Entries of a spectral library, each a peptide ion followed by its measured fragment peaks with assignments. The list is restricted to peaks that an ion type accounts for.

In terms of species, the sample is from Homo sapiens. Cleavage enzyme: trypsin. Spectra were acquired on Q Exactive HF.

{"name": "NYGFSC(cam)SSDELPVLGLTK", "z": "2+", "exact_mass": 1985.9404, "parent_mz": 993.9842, "peaks": {"120.081": [25, "imm(F)"], "129.103": [10, "y1-H2O"], "133.043": [11, "imm(C(cam))"], "136.076": [33, "imm(Y)"], "147.113": [13, "y1"], "205.098": [5, "int GF"], "211.145": [5, "int LP"], "248.070": [6, "int SC(cam)"], "248.161": [17, "y2"], "250.119": [52, "a2"], "261.088": [14, "b2-NH3"], "278.114": [79, "b2"], "310.213": [4, "int LPV"], "318.110": [6, "b3-NH3"], "335.136": [50, "b3"], "367.234": [11, "int PVLG"], "418.266": [49, "y4"], "480.319": [6, "int PVLGL"], "531.351": [43, "y5"], "581.369": [4, "int PVLGLT"], "709.461": [5, "y7-H2O"], "727.473": [100, "y7"], "840.555": [16, "y8"], "969.601": [10, "y9"], "1084.626": [15, "y10"], "1171.661": [17, "y11"], "1258.693": [28, "y12"], "1418.725": [16, "y13"], "1505.753": [23, "y14"]}}
Conf.: 0.90

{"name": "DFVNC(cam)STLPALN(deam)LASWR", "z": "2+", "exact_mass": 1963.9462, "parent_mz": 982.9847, "peaks": {"120.081": [7, "imm(F)"], "175.119": [4, "y1"], "235.108": [18, "a2"], "263.103": [22, "b2"], "275.082": [7, "int NC(cam)"], "362.170": [4, "b3"], "397.208": [2, "int PALN(deam)"], "448.230": [3, "y3"], "476.215": [4, "b4"], "519.269": [3, "y4"], "632.353": [18, "y5"], "747.378": [3, "y6"], "1010.544": [3, "y9-H2O"], "1028.555": [100, "y9"], "1141.646": [12, "y10"], "1242.690": [8, "y11"], "1329.719": [12, "y12"], "1489.749": [7, "y13"], "1603.781": [6, "y14"]}}
Conf.: 0.99

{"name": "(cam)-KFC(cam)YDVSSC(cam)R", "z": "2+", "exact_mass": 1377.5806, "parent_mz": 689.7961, "peaks": {"120.081": [8, "imm(F)"], "133.043": [2, "imm(C(cam))"], "136.076": [5, "imm(Y)"], "175.119": [14, "y1"], "186.124": [75, "b1"], "305.198": [6, "a2"], "308.107": [7, "int FC(cam)"], "315.182": [5, "b2-H2O"], "316.165": [9, "b2-NH3"], "318.123": [6, "y2-NH3"], "324.102": [2, "int C(cam)Y"], "333.193": [10, "b2"], "422.181": [6, "y3"], "439.128": [9, "int C(cam)YD"], "492.190": [6, "y4-NH3"], "509.213": [18, "y4"], "538.198": [5, "int C(cam)YDV"], "586.197": [5, "int FC(cam)YD"], "608.281": [53, "y5"], "723.309": [27, "y6"], "771.314": [2, "b5"], "886.372": [39, "y7"], "1029.376": [7, "y8-NH3"], "1046.402": [100, "y8"], "1193.471": [86, "y9"]}}
Conf.: 0.90